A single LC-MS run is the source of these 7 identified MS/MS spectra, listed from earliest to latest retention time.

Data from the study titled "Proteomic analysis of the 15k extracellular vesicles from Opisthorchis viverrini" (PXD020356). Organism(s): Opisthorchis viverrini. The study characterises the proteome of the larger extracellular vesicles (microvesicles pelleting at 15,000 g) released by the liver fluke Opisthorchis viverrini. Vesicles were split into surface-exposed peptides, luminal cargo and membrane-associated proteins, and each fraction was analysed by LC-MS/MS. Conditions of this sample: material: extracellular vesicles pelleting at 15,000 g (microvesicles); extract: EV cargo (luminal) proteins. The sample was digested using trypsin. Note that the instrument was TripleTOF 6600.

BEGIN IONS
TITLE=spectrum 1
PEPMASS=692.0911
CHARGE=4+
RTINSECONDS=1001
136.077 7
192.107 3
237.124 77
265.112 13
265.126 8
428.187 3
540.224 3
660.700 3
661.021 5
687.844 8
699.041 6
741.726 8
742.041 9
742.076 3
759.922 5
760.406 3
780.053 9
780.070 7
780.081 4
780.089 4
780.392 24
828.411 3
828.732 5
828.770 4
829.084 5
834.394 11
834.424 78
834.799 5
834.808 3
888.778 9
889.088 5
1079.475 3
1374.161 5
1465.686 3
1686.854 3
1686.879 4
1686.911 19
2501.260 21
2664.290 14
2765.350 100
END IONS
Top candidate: TYYDENHRPAPTQRPQSGLPNAPR 90%
Annotation:
834.424: y22(3+)
237.124: a2
2501.260: y22
1686.911: y16
2664.290: y23
888.778: y23(3+)
687.844: precursor-NH3(4+)
741.726: y20(3+)
780.070: y21(3+)
136.077: immonium Y
759.922: y14(2+)
428.187: b3
540.224: b8(2+)
1079.475: b8
660.700: y18(3+)

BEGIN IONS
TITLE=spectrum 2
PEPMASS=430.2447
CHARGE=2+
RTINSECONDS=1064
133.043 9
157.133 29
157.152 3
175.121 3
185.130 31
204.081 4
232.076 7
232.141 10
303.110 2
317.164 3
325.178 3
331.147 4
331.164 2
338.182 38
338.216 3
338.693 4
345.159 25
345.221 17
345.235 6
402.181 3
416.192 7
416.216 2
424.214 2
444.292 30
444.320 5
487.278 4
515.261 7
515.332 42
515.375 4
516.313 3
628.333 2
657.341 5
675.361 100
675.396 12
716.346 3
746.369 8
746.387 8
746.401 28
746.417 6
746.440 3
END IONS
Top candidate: LAC[+57.0215]AVIGR 99%
Annotation:
675.361: y6
515.332: y5
338.182: y6(2+)
185.130: b2
444.292: y4
157.133: a2
746.401: y7
345.159: b3
345.221: y3
232.141: y2
133.043: immonium C(cam)
416.192: b4
232.076: int. AC[+57.0215]
515.261: b5
204.081: int. AC[+57.0215]-CO
402.181: int. AC[+57.0215]AV
175.121: y1
317.164: a3
303.110: int. AC[+57.0215]A

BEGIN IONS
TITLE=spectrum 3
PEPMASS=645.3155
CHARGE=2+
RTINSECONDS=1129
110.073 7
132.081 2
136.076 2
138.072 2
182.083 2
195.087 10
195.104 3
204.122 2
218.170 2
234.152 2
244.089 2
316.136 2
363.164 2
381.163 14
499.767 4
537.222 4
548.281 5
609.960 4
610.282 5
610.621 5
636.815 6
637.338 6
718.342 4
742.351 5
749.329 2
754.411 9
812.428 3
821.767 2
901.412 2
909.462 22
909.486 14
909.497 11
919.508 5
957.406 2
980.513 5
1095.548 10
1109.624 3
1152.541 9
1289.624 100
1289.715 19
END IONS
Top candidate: HGWPTSAYGVSK 90%
Annotation:
1289.624: precursor
909.462: y9
381.163: b3
195.087: b2
1095.548: y10
110.073: immonium H
636.815: precursor-NH3(2+)
548.281: y10(2+)
812.428: y8
136.076: immonium Y
957.406: b9

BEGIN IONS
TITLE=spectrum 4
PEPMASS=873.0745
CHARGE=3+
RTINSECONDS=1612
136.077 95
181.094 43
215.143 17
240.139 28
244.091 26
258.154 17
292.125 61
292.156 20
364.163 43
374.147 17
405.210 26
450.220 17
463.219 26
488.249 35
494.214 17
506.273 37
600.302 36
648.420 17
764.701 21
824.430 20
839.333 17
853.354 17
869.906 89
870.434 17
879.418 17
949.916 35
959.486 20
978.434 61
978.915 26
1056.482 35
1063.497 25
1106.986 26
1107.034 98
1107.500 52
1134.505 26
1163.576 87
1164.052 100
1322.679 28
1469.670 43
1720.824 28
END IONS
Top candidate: YQITGVGC[+57.0215]PATFTSANSYVHVGC[+57.0215]K 90%
Annotation:
136.077: immonium Y
869.906: y16(2+)
292.125: b2
978.434: y18(2+)
364.163: y3
1469.670: y13
600.302: y5
488.249: b4-H2O
949.916: y17(2+)
1056.482: y20(2+)
1720.824: y16-H2O
405.210: b3
1106.986: y21(2+)
1063.497: y9
374.147: int. GVGC[+57.0215]

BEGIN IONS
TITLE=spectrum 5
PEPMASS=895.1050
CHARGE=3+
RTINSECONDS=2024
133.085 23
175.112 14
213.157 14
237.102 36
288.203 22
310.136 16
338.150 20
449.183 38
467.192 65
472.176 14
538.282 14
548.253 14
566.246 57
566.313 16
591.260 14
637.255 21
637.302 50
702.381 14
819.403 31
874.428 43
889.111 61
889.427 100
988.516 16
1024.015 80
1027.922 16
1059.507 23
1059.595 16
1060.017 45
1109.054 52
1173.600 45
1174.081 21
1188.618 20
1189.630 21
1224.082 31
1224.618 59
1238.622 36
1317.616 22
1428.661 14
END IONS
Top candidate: [+42.0106]-GHTEVAPYEVLQEWKDENVELR 90%
Annotation:
889.427: precursor-NH3(3+)
1024.015: y16(2+)
467.192: b4
889.111: precursor-H2O(3+)
566.246: b5
1109.054: y18(2+)
637.302: b6
1173.600: y19(2+)
874.428: y7
449.183: b4-H2O
1238.622: b11
237.102: b2
288.203: y2
1189.630: y9 isotope
1188.618: y9
338.150: b3
548.253: b5-H2O
1428.661: y11-NH3

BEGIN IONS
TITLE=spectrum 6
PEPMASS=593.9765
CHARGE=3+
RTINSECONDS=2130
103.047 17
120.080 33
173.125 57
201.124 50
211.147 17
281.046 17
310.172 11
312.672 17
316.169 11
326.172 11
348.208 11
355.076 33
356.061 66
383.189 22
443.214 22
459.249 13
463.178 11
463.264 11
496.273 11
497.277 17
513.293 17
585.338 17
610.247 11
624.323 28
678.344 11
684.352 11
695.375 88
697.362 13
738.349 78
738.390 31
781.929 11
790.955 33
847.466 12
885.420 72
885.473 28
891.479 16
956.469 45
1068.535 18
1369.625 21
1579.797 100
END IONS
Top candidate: SIPIGDIQAFGEELYK 90%
Annotation:
1579.797: y14
738.349: y6
885.420: y7
173.125: a2
201.124: b2
956.469: y8
120.080: immonium F
383.189: int. PIGD
443.214: y7(2+)
310.172: y2
463.178: int. FGEE
496.273: int. PIGDI

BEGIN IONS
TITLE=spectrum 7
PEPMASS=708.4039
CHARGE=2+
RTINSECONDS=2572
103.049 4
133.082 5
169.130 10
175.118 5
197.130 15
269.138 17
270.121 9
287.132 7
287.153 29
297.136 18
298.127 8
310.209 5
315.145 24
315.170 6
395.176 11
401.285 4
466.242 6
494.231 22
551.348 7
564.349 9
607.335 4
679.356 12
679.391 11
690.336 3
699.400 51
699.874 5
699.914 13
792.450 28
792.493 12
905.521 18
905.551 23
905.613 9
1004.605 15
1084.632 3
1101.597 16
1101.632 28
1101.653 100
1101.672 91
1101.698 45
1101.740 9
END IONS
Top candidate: QWPVLLDYLLR 99%
Annotation:
1101.672: y9
699.400: precursor-H2O(2+)
287.153: a2
792.450: y6
315.145: b2
905.551: y7
494.231: b4-NH3
297.136: b2-H2O
1004.605: y8
395.176: b3-NH3
564.349: y4
310.209: int. PVL
175.118: y1
607.335: b5-NH3
401.285: y3
1084.632: y9-NH3